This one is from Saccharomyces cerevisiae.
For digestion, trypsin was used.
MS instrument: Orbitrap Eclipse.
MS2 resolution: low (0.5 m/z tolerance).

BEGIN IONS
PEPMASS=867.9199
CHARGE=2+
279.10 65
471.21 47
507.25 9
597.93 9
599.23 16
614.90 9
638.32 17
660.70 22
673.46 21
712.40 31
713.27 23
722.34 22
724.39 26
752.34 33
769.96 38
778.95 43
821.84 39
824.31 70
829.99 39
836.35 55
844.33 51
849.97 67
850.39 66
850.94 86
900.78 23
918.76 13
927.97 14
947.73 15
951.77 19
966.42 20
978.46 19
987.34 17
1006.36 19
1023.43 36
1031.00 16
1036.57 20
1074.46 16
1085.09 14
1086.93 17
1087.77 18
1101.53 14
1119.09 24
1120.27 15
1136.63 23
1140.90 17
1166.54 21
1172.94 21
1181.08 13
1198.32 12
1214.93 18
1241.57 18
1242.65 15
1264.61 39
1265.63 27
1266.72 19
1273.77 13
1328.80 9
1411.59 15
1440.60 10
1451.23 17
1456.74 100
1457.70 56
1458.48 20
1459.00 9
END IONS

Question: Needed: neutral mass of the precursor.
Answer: With 1.00728 as the proton mass, (m/z − 1.00728) × 2 = 1733.825 Da.

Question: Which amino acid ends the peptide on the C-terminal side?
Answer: Tyrosine [Y].

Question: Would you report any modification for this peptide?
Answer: No, none to report.

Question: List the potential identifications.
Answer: NADGIQLGPFDLSQPY 99%

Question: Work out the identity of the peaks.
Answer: 279.10 y(2)+, 471.21 b(5)+, 599.23 b(6)+, 712.40 b(7)+, 722.34 y(6)+, 752.34 b(8)-NH3+, 966.42 y(8)+, 1023.43 y(9)+, 1136.63 y(10)+, 1241.57 b(12)+, 1242.65 b(12)+ iso1, 1264.61 y(11)+, 1265.63 y(11)+ iso1, 1456.74 b(14)+, 1457.70 b(14)+ iso1

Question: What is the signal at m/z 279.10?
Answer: The ion y(2)+ accounts for m/z 279.10: the last 2 residues (PY), charge 1+.